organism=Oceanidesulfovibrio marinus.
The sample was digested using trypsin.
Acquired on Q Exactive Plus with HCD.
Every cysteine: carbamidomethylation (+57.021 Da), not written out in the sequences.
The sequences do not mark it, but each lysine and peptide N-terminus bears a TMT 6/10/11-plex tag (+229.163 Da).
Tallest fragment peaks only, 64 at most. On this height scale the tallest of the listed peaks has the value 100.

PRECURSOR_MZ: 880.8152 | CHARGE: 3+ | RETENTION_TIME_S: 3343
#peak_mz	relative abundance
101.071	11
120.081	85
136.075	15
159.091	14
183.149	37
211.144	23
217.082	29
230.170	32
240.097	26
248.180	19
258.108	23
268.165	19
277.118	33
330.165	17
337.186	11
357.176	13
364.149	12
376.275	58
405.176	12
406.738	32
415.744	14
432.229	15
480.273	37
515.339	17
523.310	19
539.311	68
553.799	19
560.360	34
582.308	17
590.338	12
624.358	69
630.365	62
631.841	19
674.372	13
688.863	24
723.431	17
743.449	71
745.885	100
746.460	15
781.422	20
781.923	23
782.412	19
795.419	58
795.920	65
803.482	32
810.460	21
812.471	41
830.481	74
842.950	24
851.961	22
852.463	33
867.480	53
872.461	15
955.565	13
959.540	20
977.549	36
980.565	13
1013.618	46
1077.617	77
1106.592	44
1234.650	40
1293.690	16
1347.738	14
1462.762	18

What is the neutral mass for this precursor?
2639.424 Da, obtained as 3 × (m/z − 1.00728).

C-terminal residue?
K (lysine).

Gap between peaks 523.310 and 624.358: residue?
Gap 101.048: threonine (T), residue mass 101.048.

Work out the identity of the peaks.
376.275 = y1 +K | 523.310 = y2 +M(+15.99) | 624.358 = y3 +T | 723.431 = y4 +V | 810.460 = y5 +S | 867.480 = y6 +G | 980.565 = y7 +L | 1077.617 = y8 +P | 539.311 = y8^2 | 1293.690 = y10 +DT | 515.339 = b3 +TAL | 630.365 = b4 +D | 743.449 = b5 +I | 830.481 = b6 +S | 977.549 = b7 +F | 1106.592 = b8 +E | 1234.650 = b9 +Q | 1347.738 = b10 +L | 1462.762 = b11 +D | 560.360 = y3-64 | 746.460 = y5-64 | 803.482 = y6-64 | 1013.618 = y8-64 | 812.471 = b6-18 | 959.540 = b7-18 | 183.149 = int PL-28 | 211.144 = int PL | 217.082 = int DT | 240.097 = int EQ-18 | 258.108 = int EQ | 268.165 = int PLG | 277.118 = int FE | 330.165 = int LDT | 357.176 = int QLD | 364.149 = int SFE | 405.176 = int FEQ | 101.071 = immonium Q | 120.081 = immonium F | 230.170 = cleaved tag

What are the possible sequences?
TALDISFEQLDTPLGSVTM(+15.99)K (99%)

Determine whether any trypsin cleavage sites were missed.
None.

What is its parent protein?
Putative nickel insertion protein (larC, A0ABX6NDQ7), residues 423 to 442.

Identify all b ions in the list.
b3, b4, b5, b6, b7, b8, b9, b10 and b11.

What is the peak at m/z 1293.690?
The ion at m/z 1293.690 is y10, corresponding to the last 10 residues (DTPLGSVTMK), charge 1+.